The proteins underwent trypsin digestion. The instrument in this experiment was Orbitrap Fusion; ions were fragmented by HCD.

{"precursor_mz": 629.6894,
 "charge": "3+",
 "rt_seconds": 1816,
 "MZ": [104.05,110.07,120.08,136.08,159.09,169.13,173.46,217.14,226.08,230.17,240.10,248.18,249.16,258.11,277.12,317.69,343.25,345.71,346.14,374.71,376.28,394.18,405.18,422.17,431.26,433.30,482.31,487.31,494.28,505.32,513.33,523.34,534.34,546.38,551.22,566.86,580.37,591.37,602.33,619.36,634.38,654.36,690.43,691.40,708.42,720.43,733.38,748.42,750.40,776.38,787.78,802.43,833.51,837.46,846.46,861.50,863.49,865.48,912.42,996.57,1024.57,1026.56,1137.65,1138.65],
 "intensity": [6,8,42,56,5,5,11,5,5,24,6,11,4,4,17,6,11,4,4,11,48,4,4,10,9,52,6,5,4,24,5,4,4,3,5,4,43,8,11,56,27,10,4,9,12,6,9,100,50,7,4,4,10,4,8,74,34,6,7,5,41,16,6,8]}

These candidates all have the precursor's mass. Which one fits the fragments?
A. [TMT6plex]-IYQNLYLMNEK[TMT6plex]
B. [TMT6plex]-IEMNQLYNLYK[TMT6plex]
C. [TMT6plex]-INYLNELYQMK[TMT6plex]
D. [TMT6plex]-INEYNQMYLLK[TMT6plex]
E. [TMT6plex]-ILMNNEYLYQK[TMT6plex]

The answer is A.

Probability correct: 99%
Identified fragments: 748.42 [b4]; 861.50 [b5]; 136.08 [Imm-Y]; 619.36 [y3]; 750.40 [y4]; 376.28 [y1]; 1024.57 [b6]; 863.49 [y5]; 634.38 [b3]; 230.17 [intact tag]; 505.32 [y2]; 1026.56 [y6]; 602.33 [y3-NH3]; 343.25 [b1]; 833.51 [a5]; 733.38 [y4-NH3]; 846.46 [y5-NH3]; 1138.65 [b7 13C]; 1137.65 [b7]; 104.05 [Imm-M]; 720.43 [a4]; 996.57 [a6]; 487.31 [y2-H2O]